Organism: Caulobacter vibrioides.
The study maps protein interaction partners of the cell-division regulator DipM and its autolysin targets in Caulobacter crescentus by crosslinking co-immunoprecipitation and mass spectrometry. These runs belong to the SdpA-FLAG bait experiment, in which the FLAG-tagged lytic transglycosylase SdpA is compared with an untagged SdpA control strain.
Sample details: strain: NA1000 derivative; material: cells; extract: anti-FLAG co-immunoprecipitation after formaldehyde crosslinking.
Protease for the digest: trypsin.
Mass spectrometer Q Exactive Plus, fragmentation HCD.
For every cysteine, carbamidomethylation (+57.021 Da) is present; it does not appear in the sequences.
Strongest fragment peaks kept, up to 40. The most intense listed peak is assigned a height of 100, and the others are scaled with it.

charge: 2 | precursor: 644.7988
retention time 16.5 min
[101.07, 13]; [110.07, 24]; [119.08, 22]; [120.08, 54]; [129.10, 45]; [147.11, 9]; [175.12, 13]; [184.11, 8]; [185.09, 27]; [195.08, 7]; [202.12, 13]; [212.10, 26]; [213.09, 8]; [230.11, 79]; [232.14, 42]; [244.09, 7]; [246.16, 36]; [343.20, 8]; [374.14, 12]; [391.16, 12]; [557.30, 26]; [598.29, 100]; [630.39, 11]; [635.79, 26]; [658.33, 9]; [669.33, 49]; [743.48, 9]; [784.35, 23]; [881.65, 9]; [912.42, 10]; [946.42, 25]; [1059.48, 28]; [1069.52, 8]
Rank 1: QTFQDAPGPDGR
Probability correct: 99%
Also possible: none
Elemental formula: C54H81N17O20
Error: -1.0 ppm
Intensity explained: 63%
From protein: Cupin superfamily protein (CCNA_00552, A0A0H3C403)
Species: Caulobacter vibrioides
Observed mass: 1287.583 Da
Order not fixed by the main ion series: Q1-T2, P7-D10
Annotation:
- 101.07: a1
- 120.08: F immonium
- 175.12: y1
- 202.12: a2
- 212.10: b2-H2O
- 213.09: b2-NH3
- 230.11: b2
- 232.14: y2
- 244.09: QD internal
- 391.16: FQD internal
- 598.29: y6
- 635.79: prec-H2O^2
- 669.33: y7
- 784.35: y8
- 912.42: y9
- 1059.48: y10